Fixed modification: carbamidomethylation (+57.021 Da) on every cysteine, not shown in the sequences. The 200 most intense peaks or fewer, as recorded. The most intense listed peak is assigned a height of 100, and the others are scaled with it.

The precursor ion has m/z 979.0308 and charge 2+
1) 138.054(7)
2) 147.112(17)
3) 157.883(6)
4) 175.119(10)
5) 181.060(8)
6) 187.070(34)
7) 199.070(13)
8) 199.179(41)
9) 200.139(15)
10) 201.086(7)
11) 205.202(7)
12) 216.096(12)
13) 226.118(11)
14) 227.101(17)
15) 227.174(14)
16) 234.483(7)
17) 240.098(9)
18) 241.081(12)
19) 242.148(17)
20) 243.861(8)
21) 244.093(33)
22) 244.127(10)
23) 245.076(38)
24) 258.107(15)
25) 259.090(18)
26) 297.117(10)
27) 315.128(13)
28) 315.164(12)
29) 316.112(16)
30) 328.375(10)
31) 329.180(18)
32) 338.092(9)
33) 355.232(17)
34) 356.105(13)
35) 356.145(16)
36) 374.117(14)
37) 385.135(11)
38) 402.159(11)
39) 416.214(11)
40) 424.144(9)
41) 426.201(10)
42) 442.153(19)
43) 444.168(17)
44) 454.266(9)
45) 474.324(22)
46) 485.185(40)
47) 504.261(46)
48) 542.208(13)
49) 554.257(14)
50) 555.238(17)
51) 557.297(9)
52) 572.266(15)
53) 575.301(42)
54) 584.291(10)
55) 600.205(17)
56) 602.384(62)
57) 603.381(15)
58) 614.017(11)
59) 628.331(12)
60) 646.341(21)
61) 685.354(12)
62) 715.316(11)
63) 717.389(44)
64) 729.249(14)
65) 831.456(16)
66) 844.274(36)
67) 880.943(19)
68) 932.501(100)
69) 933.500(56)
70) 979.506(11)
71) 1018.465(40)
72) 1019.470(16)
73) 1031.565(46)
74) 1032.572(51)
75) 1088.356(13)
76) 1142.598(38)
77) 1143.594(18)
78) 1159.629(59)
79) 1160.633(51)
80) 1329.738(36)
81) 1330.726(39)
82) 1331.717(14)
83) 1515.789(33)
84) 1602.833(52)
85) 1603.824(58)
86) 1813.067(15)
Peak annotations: 147.112 y(1) | 474.324 y(4) | 602.384 y(6) | 831.456 y(8) | 932.501 y(9) | 1031.565 y(10) | 1159.629 y(11) | 1329.738 y(13) | 1515.789 y(15) | 1602.833 y(16) | 227.174 b(2) | 355.232 b(3) | 628.331 b(6) | 685.354 b(7) | 1142.598 y(11)-NH3 | 199.179 a(2) | 244.093 internal-GEG | 315.164 internal-VTN | 329.180 internal-LQS | 402.159 internal-QSGE | 603.381 y(6) M+1 | 933.500 y(9) M+1 | 1032.572 y(10) M+1 | 1143.594 y(11)-NH3 M+1 | 1160.633 y(11) M+1 | 1603.824 y(16) M+1
Potential peptides:
1. ILQSGEGIQVTNDGATILK [99%]
Modified residues: none; Chemical formula: C84H145N23O30; Explained intensity: 48%; Bonds covered: 12 of 18; Protein's organism: Mytilus edulis; Measured neutral mass: 1956.047 Da; Residues the ladder does not order: G5-E6, N12-D13, G14-A15, T16-L18

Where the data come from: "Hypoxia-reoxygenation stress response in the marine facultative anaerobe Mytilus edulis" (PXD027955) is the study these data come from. The biological material was derived from Mytilus edulis. Recorded for this sample: material: digestive gland mitochondria; extract: phosphoprotein enrichment; treatment: normoxic control. The digesting enzyme was trypsin. Acquired on Q Exactive.